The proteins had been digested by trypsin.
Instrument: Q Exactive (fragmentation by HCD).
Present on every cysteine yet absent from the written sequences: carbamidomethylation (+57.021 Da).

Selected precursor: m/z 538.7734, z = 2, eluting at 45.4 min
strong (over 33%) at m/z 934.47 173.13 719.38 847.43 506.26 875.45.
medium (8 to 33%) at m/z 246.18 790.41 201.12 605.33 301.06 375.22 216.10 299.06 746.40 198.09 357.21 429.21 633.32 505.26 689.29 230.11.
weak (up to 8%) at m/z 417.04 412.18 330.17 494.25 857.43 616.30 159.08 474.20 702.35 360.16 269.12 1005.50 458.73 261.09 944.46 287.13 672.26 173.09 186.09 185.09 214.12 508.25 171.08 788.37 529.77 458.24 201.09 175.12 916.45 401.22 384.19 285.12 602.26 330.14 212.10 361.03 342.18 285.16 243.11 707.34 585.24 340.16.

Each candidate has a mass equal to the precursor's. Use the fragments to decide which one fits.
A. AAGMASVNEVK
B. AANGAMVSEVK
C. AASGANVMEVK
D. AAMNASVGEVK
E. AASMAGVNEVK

Result: C, AASGANVMEVK. Matched fragment ions of the b and y series: 5 for A, 4 for B, 11 for C, 4 for D and 6 for E.

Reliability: near certain
Fragment assignments:
| m/z | ion |
|---|---|
| 246.18 | y2 |
| 375.22 | y3 |
| 506.26 | y4 |
| 605.33 | y5 |
| 719.38 | y6 |
| 790.41 | y7 |
| 847.43 | y8 |
| 934.47 | y9 |
| 1005.50 | y10 |
| 230.11 | b3 |
| 287.13 | b4 |
| 357.21 | y3-H2O |
| 702.35 | y6-NH3 |
| 916.45 | y9-H2O |
| 458.73 | y9-H2O 2+ |
| 494.25 | y10-H2O 2+ |
| 212.10 | b3-H2O |
| 269.12 | b4-H2O |
| 340.16 | b5-H2O |
| 529.77 | prec-H2O 2+ |
| 159.08 | int. AS |
| 186.09 | int. AN |
| 198.09 | int. ASG-H2O |
| 214.12 | int. NV |
| 216.10 | int. ASG |
| 243.11 | int. GAN |
| 261.09 | int. ME |
| 285.16 | int. ANV |
| 342.18 | int. GANV |
| 360.16 | int. VME |
| 474.20 | int. NVME |